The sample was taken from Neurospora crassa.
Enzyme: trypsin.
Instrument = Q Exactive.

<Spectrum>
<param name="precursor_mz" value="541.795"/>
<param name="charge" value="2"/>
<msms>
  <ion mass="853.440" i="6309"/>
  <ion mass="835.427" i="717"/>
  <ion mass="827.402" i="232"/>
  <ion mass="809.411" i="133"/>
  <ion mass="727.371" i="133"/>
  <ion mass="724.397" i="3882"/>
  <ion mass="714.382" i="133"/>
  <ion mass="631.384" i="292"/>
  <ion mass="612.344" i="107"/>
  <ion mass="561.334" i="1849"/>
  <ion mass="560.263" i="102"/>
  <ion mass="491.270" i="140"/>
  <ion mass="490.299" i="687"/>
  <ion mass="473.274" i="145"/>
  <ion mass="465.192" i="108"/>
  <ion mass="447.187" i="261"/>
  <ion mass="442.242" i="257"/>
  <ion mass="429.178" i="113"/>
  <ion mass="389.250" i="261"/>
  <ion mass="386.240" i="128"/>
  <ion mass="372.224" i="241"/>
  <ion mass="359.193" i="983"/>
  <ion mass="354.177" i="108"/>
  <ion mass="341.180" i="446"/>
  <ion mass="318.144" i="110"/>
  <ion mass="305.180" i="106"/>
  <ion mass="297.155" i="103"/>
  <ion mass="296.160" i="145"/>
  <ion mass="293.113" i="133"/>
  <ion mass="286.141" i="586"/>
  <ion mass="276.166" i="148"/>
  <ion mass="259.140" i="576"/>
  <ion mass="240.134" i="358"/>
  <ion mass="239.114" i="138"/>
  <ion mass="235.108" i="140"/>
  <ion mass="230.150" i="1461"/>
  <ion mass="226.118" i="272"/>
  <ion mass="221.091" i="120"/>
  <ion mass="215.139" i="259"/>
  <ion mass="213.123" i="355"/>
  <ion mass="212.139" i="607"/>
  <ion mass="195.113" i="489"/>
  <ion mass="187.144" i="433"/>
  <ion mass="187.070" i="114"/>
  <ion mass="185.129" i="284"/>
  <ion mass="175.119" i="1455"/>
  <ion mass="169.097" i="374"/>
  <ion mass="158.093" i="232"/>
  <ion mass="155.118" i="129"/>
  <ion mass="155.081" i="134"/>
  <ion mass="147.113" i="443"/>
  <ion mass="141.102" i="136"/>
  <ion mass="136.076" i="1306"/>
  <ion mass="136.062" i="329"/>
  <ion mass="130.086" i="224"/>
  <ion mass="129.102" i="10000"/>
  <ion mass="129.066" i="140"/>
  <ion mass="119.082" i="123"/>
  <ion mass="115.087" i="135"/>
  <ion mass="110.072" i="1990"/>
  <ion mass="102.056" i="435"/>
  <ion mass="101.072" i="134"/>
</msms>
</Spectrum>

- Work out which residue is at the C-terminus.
  The residue is arginine (R).

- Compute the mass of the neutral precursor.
  1081.575 Da, from (m/z − 1.00728) × 2.

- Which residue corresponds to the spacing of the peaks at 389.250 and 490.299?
  The spacing comes out at 101.049. That corresponds to threonine (T), residue mass 101.048.

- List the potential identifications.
  * TKEYATLTR	0.99

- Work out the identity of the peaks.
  {"y7": 853.440, "y6": 724.397, "y5": 561.334, "b2": 230.150, "y1": 175.119, "immonium Y": 136.076, "b3": 359.193, "y7-H2O": 835.427, "y4": 490.299, "b2-H2O": 212.139, "y2-NH3": 259.140, "b3-H2O": 341.180, "immonium E": 102.056, "internal-TL-CO": 187.144, "b2-NH3": 213.123, "y3": 389.250, "internal-TL": 215.139, "y3-NH3": 372.224, "y1-NH3": 158.093, "y2": 276.166, "y4-NH3": 473.274, "y8(2+)": 491.270, "internal-YA": 235.108, "internal-EY": 293.113}

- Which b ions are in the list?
  b2 and b3.

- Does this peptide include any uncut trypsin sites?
  missed=1; after K2.

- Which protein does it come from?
  Sterol 24-C-methyltransferase erg-4 (erg-4, Q9P3R1), residues 72 to 80.